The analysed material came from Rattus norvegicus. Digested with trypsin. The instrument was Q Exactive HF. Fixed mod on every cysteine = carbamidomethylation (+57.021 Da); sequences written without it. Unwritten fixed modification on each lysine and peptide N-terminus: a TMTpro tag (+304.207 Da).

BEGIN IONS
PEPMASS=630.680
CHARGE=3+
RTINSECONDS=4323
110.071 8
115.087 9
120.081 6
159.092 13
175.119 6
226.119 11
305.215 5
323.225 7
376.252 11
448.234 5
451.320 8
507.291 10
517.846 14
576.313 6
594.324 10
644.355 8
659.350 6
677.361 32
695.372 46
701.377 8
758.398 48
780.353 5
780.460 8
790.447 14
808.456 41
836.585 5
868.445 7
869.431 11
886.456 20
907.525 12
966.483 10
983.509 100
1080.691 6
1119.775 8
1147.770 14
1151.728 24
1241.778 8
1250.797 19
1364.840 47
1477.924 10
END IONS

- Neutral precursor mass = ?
  The value is 1889.018 Da, the product of (m/z − 1.00728) and 3.

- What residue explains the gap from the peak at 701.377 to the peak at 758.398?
  Between the peaks lies a gap of 57.021, matching glycine (G), for which the residue mass is 57.021.

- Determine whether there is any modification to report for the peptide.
  No, none.

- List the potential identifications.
  AMSTLVPQGGPVLCR (almost certain)

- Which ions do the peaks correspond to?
  175.119 [y1]; 226.119 [int PQ]; 305.215 [cleaved tag]; 376.252 [b1]; 448.234 [y3]; 507.291 [b2]; 576.313 [b3-H2O]; 594.324 [b3]; 644.355 [y5]; 677.361 [b4-H2O]; 695.372 [b4]; 701.377 [y6]; 758.398 [y7]; 780.460 [a5]; 790.447 [b5-H2O]; 808.456 [b5]; 869.431 [y8-NH3]; 886.456 [y8]; 907.525 [b6]; 966.483 [y9-NH3]; 983.509 [y9]

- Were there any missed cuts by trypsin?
  Missed cleavages: none.

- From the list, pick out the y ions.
  y1, y3, y5, y6, y7, y8 and y9.

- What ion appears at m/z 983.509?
  That peak, m/z 983.509, is y9: the last 9 residues (PQGGPVLCR), charge 1+.

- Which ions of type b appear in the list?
  b1, b2, b3, b4, b5 and b6.